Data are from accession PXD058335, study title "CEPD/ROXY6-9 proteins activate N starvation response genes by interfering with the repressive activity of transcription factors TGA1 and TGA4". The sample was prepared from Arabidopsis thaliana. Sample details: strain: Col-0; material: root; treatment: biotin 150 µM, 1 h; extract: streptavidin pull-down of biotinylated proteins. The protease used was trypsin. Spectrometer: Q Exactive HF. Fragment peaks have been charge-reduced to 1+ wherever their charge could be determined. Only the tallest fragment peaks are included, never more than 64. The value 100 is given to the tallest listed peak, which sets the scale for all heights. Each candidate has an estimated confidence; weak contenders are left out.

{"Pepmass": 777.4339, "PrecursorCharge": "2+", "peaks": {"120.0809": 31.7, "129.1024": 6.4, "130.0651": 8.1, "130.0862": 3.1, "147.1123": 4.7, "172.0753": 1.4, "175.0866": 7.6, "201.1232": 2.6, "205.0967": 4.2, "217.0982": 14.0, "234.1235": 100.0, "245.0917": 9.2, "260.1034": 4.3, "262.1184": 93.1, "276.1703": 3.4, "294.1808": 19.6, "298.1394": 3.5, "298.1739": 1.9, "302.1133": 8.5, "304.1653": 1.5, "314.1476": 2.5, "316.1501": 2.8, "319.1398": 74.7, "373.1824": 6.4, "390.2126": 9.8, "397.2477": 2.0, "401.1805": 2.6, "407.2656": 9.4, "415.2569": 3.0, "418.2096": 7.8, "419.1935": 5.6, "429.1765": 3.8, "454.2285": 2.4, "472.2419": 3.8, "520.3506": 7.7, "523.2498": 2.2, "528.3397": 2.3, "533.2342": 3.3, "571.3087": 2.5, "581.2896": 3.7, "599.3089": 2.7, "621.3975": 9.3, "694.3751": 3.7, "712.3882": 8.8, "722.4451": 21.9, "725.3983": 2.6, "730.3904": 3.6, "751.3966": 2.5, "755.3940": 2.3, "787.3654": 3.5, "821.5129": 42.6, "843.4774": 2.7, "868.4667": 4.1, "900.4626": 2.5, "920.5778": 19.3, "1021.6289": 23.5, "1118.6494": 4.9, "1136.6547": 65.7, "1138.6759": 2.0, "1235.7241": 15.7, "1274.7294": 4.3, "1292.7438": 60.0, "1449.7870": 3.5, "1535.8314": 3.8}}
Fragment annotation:
120.0809,imm(F)
129.1024,y1-18
130.0862,y1-17
147.1123,y1
201.1232,internal-TV
205.0967,internal-FG
234.1235,a2
245.0917,b2-17
262.1184,b2
276.1703,y2-18
294.1808,y2
298.1394,internal-VDT-18
302.1133,b3-17
304.1653,internal-FGV
316.1501,internal-VDT
319.1398,b3
390.2126,a4
401.1805,b4-17
407.2656,y3
415.2569,internal-VTTL
418.2096,b4
419.1935,internal-FGVD
520.3506,y4
533.2342,b5
621.3975,y5
722.4451,y6
821.5129,y7
920.5778,y8
1021.6289,y9
1118.6494,y10-18
1136.6547,y10
1235.7241,y11
1274.7294,y12-18
1292.7438,y12
Top hit: NFGVDTVVTTLIFK
Probability correct: 0.99
Modified residues: none
Precursor error: +2.0 ppm
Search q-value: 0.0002
Neutral mass: 1552.853 Da
Order taken from the database: N1-F2